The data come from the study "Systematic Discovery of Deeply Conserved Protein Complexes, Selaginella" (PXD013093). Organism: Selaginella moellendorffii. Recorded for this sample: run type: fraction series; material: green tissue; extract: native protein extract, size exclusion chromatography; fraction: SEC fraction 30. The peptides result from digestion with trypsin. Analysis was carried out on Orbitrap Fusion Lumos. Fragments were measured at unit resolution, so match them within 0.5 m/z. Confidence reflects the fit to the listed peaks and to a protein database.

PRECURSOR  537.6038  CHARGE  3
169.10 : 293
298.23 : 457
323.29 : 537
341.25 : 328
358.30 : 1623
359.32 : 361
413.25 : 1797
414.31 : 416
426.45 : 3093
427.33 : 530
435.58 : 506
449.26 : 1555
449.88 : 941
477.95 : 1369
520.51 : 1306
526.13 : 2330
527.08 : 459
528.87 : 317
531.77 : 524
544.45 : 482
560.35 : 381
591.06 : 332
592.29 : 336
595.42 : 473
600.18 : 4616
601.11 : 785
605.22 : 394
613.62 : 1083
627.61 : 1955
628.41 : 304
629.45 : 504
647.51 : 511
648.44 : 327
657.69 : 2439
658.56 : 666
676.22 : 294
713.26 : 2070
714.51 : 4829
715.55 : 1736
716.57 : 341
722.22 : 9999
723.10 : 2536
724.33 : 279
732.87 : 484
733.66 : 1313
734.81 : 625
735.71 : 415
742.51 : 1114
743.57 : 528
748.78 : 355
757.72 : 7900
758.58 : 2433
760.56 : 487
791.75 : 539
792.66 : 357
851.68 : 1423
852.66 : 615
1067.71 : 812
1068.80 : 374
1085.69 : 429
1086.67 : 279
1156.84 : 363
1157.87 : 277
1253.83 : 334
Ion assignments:
ion	m/z
y12++	722.22
y13++	757.72
y6	714.51
y10++	600.18
y7++	426.45
y11++ or y5	657.69
y12-H2O++	713.26
b11++	627.61
b4	413.25
y6 isotope	715.55
y3	358.30
b8++	449.26
y7	851.68
b9++	477.95
b7-H2O	742.51
b10	1067.71
y7 isotope	852.66
b7-H2O isotope	743.57
b6	647.51
b6-H2O	629.45
b7	760.56
y4	544.45
b3	298.23
b4 isotope	414.31
b5	560.35
b10 isotope	1068.80
y3 isotope	359.32
b11	1253.83
b12++	676.22
b2	169.10
Top candidate: PAEDFSIHGLWPNK, near certain
Modified residues: none
Formula: C75H107N19O21
Monoisotopic mass: 1609.7889 Da
Explained intensity: 70%
Bond coverage: 12 of 13
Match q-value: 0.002
Protein match: Uncharacterized protein (SELMODRAFT_184437, D8R484)
Location: 53-66
Observed mass: 1609.790 Da
Order taken from the database: N13-K14